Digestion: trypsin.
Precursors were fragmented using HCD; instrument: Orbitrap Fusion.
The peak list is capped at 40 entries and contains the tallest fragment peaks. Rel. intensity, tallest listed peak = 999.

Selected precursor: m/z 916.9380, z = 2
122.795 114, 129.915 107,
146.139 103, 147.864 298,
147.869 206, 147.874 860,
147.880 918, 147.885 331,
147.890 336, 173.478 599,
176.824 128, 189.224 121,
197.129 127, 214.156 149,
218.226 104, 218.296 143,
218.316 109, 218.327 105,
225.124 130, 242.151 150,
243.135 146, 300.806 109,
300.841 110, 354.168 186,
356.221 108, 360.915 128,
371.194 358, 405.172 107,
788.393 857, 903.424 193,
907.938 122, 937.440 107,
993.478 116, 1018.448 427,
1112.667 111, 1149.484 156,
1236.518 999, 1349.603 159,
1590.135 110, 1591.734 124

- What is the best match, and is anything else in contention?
  QLELLSMDDGPTAESAR
Confidence in the match: very high

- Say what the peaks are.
  214.156 a2, 225.124 b2-17, 242.151 b2, 243.135 internal-LE, 354.168 b3-17, 356.221 internal-LEL, 371.194 b3, 788.393 y8, 903.424 y9, 907.938 prec-18^2, 1018.448 y10, 1149.484 y11, 1236.518 y12, 1349.603 y13, 1591.734 y15

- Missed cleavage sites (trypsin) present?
  No missed sites.

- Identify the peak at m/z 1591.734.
  m/z 1591.734 represents y15, namely the last 15 residues (ELLSMDDGPTAESAR), charge 1+.

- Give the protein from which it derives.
  Substrate-binding protein, putative (DVU_0738, Q72E41), residues 69 to 85.

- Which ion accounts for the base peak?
  The signal at m/z 1236.518 is annotated y12: the last 12 residues (SMDDGPTAESAR), charge 1+.